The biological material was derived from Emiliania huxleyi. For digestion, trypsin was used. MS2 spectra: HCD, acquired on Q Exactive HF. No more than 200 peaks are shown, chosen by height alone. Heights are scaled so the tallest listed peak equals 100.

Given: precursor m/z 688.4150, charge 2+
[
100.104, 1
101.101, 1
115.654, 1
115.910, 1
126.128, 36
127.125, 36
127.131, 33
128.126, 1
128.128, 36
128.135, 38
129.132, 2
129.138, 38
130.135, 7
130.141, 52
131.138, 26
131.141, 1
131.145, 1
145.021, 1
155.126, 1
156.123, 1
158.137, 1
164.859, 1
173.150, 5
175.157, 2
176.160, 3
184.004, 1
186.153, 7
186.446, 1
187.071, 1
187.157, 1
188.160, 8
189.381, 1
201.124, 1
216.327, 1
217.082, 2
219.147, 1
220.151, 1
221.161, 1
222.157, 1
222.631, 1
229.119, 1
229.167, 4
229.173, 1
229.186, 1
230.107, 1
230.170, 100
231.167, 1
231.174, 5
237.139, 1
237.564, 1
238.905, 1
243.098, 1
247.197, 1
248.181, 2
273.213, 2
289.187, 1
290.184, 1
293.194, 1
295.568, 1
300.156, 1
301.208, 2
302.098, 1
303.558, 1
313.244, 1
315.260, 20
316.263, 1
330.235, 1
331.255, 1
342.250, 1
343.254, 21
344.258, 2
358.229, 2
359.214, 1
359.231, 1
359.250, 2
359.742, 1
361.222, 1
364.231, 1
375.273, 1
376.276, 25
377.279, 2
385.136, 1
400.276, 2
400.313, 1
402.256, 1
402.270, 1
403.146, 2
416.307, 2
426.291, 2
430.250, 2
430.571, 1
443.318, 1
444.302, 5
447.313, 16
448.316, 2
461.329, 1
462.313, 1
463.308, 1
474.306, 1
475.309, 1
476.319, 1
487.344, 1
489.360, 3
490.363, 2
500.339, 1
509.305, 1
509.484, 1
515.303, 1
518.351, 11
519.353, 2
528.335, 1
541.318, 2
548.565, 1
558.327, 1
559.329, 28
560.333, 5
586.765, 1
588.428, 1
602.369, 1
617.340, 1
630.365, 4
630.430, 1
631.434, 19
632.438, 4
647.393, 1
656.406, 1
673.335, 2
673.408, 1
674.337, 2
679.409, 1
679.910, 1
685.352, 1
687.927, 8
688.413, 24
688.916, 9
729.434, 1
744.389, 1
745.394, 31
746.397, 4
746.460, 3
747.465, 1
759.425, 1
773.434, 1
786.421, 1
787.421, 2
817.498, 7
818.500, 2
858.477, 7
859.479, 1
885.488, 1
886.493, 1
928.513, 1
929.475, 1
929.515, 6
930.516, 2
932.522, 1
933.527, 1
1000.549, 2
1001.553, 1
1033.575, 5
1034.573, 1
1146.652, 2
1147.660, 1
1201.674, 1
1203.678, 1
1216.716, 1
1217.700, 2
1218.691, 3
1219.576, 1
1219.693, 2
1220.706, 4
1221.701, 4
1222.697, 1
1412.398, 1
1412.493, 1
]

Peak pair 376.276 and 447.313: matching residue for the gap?
The spacing of 71.037 matches alanine (A), whose residue mass is 71.037.

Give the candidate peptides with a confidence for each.
(tmt)-ITDADLAAK(tmt) - 0.99

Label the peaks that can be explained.
m/z 126.128: tag reporter
m/z 127.125: tag reporter
m/z 127.131: tag reporter
m/z 128.126: tag reporter
m/z 128.128: tag reporter
m/z 128.135: tag reporter
m/z 129.132: tag reporter
m/z 129.138: tag reporter
m/z 130.135: tag reporter
m/z 130.141: tag reporter
m/z 131.138: tag reporter
m/z 131.141: tag reporter
m/z 131.145: tag reporter
m/z 187.071: internal DA
m/z 201.124: internal DL-28
m/z 217.082: internal TD
m/z 229.119: internal DL
m/z 230.170: tag ion
m/z 231.174: tag ion 13C
m/z 300.156: internal ADL
m/z 302.098: internal DAD
m/z 315.260: a(1)
m/z 316.263: a(1) 13C
m/z 343.254: b(1)
m/z 344.258: b(1) 13C
m/z 359.250: y(1)-17
m/z 376.276: y(1)
m/z 377.279: y(1) 13C
m/z 403.146: internal TDAD
m/z 416.307: a(2)
m/z 426.291: b(2)-18
m/z 444.302: b(2)
m/z 447.313: y(2)
m/z 448.316: y(2) 13C
m/z 500.339: y(3)-18
m/z 518.351: y(3)
m/z 519.353: y(3) 13C
m/z 541.318: b(3)-18
m/z 559.329: b(3)
m/z 560.333: b(3) 13C
m/z 602.369: a(4)
m/z 630.365: b(4)
m/z 631.434: y(4)
m/z 632.438: y(4) 13C
m/z 679.409: parent-18^2
m/z 679.910: parent-18^2 13C
m/z 688.413: parent^2
m/z 688.916: parent^2 13C
m/z 729.434: y(5)-17
m/z 745.394: b(5)
m/z 746.397: b(5) 13C
m/z 746.460: y(5)
m/z 747.465: y(5) 13C
m/z 817.498: y(6)
m/z 818.500: y(6) 13C
m/z 858.477: b(6)
m/z 859.479: b(6) 13C
m/z 929.515: b(7)
m/z 930.516: b(7) 13C
m/z 932.522: y(7)
m/z 933.527: y(7) 13C
m/z 1000.549: b(8)
m/z 1001.553: b(8) 13C
m/z 1033.575: y(8)
m/z 1034.573: y(8) 13C

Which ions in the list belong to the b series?
b1, b2, b3, b4, b5, b6, b7 and b8.

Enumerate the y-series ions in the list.
y1, y2, y3, y4, y5, y6, y7 and y8.

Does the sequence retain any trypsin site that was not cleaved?
No.

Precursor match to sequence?
From the calculated m/z, 688.4135, an error of +2.2 ppm follows.